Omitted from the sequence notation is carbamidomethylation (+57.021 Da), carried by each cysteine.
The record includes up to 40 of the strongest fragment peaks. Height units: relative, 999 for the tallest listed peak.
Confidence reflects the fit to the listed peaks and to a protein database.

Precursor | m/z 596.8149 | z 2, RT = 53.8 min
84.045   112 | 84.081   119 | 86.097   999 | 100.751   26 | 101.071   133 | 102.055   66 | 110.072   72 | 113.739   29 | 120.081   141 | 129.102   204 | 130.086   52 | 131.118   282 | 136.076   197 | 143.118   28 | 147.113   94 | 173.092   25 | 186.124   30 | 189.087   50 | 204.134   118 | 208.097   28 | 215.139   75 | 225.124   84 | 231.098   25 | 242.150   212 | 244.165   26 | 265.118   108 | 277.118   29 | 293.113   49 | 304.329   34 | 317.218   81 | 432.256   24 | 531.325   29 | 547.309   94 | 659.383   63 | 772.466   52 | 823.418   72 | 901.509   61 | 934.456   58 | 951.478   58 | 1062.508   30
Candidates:
- LQQFETELGK (confidence 99%)
Mods: none; Chemical formula: C53H85N13O18; Calculated monoisotopic mass: 1191.6136 Da; Cleavages seen: 6 of 9; Observed mass: 1191.615 Da
Annotation:
86.097  imm. L/I
242.150  b2
129.102  y1-H2O
120.081  imm. F
101.071  imm. Q
84.081  imm. K-NH3
204.134  y2
84.045  imm. E-H2O
547.309  y5
147.113  y1
225.124  b2-NH3
317.218  y3
823.418  y7
102.055  imm. E
934.456  y8-NH3
951.478  y8
130.086  y1-NH3
186.124  y2-H2O
1062.508  y9-NH3
277.118  internal FE
231.098  internal ET

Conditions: Proteolytic enzyme: trypsin. The instrument used was Q Exactive.